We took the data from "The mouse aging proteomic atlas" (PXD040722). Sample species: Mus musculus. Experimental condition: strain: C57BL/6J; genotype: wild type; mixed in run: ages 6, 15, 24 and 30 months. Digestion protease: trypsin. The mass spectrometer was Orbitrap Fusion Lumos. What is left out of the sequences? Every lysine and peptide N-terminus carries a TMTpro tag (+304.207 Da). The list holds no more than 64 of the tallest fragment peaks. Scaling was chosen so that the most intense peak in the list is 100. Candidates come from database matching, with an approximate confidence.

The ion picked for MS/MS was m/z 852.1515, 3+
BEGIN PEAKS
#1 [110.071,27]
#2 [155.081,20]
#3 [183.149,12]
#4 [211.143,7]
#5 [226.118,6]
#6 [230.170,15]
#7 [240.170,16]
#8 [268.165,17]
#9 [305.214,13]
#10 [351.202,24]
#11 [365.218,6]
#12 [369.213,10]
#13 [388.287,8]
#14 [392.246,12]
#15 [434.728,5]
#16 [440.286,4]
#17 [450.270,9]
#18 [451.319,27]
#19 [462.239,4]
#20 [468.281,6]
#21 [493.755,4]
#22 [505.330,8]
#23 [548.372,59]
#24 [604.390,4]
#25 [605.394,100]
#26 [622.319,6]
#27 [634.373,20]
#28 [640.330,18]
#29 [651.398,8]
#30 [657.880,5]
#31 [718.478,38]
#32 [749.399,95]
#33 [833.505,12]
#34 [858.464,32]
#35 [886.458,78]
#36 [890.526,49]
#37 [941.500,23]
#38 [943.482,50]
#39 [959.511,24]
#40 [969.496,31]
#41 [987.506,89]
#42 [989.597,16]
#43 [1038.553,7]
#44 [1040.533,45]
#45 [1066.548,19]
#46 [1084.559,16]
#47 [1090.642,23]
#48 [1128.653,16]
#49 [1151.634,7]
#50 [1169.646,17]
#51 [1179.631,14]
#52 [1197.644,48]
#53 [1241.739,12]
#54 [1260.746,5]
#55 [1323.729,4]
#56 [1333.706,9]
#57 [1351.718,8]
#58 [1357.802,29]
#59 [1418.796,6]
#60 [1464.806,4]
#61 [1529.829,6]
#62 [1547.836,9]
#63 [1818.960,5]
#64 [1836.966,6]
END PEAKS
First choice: SLEDHTPLPGITVGDIGPK
Confidence in the match: almost certain, 99%
PTMs: only the fixed ones; Theoretical neutral mass: 2553.4299 Da; Mass error: +1.1 ppm; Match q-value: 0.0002; Neutral mass: 2553.433 Da
Peak labels:
y3: 605.394
b4: 749.399
b6: 987.506
b5: 886.458
y2: 548.372
y6: 890.526
b8: 1197.644
y4: 718.478
a5: 858.464
b6-H2O: 969.496
y11: 1357.802
y1: 451.319
immonium H: 110.071
a6: 959.511
y8: 1090.642
b3: 634.373
PG internal: 155.081
b7-H2O: 1066.548
LPG internal: 268.165
a8: 1169.646
b7: 1084.559
y7: 989.597
b8-H2O: 1179.631
intact tag: 305.214
PL-CO internal: 183.149
y5: 833.505
b1: 392.246
PGIT internal: 369.213
b10-H2O: 1333.706
b12-H2O: 1547.836
b10: 1351.718
b2: 505.330
PL internal: 211.143
b15: 1836.966
PLPG internal: 365.218
PGITV internal: 468.281
y10: 1260.746
b5-H2O 2+: 434.728
b15-H2O: 1818.960
b11: 1464.806
a10: 1323.729